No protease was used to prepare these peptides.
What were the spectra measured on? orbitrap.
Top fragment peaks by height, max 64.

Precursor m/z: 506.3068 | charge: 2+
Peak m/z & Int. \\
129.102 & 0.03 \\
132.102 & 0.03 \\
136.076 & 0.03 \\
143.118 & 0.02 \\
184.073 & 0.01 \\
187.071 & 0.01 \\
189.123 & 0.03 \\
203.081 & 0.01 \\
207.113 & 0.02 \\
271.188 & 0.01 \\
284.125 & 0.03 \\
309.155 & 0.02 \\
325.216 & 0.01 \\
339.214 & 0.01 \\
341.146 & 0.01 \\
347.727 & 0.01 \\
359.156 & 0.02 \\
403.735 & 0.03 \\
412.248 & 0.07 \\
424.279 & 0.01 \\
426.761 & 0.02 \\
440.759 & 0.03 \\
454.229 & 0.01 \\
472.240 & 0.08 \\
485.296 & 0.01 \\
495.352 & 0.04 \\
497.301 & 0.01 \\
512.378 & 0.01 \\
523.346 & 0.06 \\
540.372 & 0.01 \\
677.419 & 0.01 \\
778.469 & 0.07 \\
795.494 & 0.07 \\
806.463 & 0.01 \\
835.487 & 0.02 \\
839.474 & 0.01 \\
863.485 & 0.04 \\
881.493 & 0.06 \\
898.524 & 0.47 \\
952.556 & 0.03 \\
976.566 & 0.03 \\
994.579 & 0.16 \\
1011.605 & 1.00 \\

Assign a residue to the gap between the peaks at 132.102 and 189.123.
Between the peaks lies a gap of 57.021, matching glycine (G), for which the residue mass is 57.021.

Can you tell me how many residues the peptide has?
9 residues.

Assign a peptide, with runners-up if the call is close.
- RRKVPGEGL - secure

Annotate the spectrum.
m/z 1011.605: precursor
m/z 472.240: y5
m/z 412.248: b7^2+
m/z 523.346: b4-17
m/z 863.485: b8-17
m/z 403.735: b7-17^2+
m/z 189.123: y2
m/z 132.102: y1
m/z 440.759: b8^2+
m/z 540.372: b4
m/z 806.463: b7-17
m/z 424.279: b3-17
m/z 347.727: b6^2+
m/z 497.301: precursor-18^2+
m/z 677.419: b6-17
m/z 454.229: y5-18
m/z 339.214: b6-17^2+
m/z 512.378: a4